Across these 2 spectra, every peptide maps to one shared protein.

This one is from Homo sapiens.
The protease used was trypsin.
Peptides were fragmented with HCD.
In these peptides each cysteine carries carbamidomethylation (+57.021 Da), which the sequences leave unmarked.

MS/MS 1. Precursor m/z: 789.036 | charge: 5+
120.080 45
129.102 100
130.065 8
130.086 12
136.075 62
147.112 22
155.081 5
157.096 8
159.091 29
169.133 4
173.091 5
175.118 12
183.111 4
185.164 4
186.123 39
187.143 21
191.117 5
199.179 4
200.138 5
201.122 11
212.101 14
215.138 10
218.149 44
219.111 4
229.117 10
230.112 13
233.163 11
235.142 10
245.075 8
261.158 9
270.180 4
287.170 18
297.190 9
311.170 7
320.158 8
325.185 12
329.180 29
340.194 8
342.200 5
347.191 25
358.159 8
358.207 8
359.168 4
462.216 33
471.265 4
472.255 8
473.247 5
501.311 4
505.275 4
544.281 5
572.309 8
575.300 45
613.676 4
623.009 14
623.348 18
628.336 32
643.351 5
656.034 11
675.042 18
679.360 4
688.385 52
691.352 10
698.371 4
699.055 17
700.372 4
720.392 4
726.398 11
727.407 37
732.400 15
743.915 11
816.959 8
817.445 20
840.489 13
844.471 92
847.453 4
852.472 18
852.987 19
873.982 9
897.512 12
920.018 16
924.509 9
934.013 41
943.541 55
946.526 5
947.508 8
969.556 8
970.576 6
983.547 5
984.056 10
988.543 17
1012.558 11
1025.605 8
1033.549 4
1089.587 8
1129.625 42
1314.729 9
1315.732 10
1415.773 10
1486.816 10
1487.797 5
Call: VGSRVEVIGKGHRGTVAYVGATLFATGKWVGVILDEAK 99%
Annotated peaks: 129.102: a2, 844.471: y8, 136.075: imm(Y), 943.541: y9, 688.385: y6, 575.300: y5, 120.080: imm(F), 218.149: y2, 1129.625: y10, 934.013: b18^2, 186.123: internal-GK, 727.407: b7, 462.216: y4, 628.336: b6, 329.180: y3-18, 159.091: imm(W), 347.191: y3, 147.112: y1, 187.143: internal-TL-28, 817.445: y15^2, 675.042: b20^3, 852.472: b17^2, 623.348: b18^3 isotope, 287.170: internal-TGK, 988.543: y19^2, 732.400: b22^3, 623.009: b18^3, 212.101: internal-GAT-18, 230.112: internal-GAT, 840.489: b8, 130.086: y1-17, 897.512: b9, 201.122: y2-17, 656.034: b19^3, 743.915: y14^2, 233.163: internal-LF-28, 1415.773: y13, 215.138: internal-TL, 1486.816: y14, 984.056: b19^2 isotope, 1315.732: y12 isotope, 229.117: internal-VE, 1314.729: y12, 261.158: internal-LF, 924.509: y17^2, 873.982: y16^2, 1089.587: b22-17^2, 245.075: internal-DE, 358.207: internal-ATGK, 816.959: b16^2, 1025.605: b10, 320.158: internal-YVG, 358.159: internal-LDE, 157.096: b2, 155.081: internal-AT-18, 473.247: internal-TGKW, 191.117: internal-FA-28, 173.091: internal-AT, 983.547: b19^2, 200.138: y2-18, 342.200: internal-EVI, 270.180: internal-VIG, 219.111: internal-FA

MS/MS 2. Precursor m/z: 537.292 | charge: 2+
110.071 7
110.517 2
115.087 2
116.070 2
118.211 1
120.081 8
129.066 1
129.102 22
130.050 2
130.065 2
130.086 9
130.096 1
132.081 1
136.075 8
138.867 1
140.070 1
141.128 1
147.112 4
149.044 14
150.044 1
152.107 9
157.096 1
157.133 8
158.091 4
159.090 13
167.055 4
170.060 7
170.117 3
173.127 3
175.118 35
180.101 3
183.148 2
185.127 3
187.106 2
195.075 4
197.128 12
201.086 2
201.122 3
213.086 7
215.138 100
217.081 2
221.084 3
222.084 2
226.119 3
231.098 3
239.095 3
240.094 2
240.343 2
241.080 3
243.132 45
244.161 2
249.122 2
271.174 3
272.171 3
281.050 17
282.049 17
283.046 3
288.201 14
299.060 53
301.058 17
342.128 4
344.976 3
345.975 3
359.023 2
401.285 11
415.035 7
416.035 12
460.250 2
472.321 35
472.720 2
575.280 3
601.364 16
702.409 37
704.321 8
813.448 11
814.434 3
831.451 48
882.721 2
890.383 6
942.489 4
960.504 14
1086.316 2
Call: LEETQ(+0.98)ALLR 99%
Annotated peaks: 215.138: a2, 831.451: y7, 243.132: b2, 702.409: y6, 175.118: y1, 472.321: y4, 601.364: y5, 288.201: y2, 401.285: y3, 813.448: y7-18, 157.133: internal-AL-28, 213.086: internal-ET-18, 158.091: y1-17, 942.489: y8-18, 271.174: y2-17, 231.098: internal-ET, 185.127: internal-AL, 201.086: internal-Q(+0.98)A

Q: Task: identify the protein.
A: Dynactin subunit 1 (DCTN1, Q14203).

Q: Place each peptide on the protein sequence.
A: VGSRVEVIGKGHRGTVAYVGATLFATGKWVGVILDEAK (29-66), LEETQALLR (998-1006).

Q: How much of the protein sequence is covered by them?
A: The peptides cover 47 of the 1278 residues, i.e. 4%.